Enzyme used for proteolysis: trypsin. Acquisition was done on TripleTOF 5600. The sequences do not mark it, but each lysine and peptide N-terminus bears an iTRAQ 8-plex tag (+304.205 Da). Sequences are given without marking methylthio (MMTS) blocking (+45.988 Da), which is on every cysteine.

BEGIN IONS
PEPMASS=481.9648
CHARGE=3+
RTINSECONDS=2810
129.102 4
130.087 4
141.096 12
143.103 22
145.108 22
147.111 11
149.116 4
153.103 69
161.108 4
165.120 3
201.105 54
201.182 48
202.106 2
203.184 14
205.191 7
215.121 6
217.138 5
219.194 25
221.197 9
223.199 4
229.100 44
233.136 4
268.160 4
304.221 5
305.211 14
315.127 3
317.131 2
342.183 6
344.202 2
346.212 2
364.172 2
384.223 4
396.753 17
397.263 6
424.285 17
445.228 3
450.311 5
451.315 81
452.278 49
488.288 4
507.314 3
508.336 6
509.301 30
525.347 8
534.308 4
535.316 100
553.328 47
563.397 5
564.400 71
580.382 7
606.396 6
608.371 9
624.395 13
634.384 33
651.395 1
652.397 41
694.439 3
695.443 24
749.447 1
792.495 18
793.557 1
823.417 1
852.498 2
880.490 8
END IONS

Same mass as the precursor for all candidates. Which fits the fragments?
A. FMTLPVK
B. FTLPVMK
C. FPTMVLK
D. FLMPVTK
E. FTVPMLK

Which one? E, FTVPMLK. In terms of matched b and y ions, the counts are 2 for A, 3 for B, 4 for C, 2 for D and 10 for E.

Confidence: high
Annotation:
535.316: b2-H2O
451.315: y1
564.400: y2
201.105: int. PM-CO
452.278: b1
553.328: b2
229.100: int. PM
652.397: b3
634.384: b3-H2O
695.443: y3
792.495: y4
424.285: a1
396.753: y4++
305.211: cleaved tag
624.395: a3
880.490: b5
342.183: int. PML
488.288: y6-NH3++
852.498: a5
749.447: b4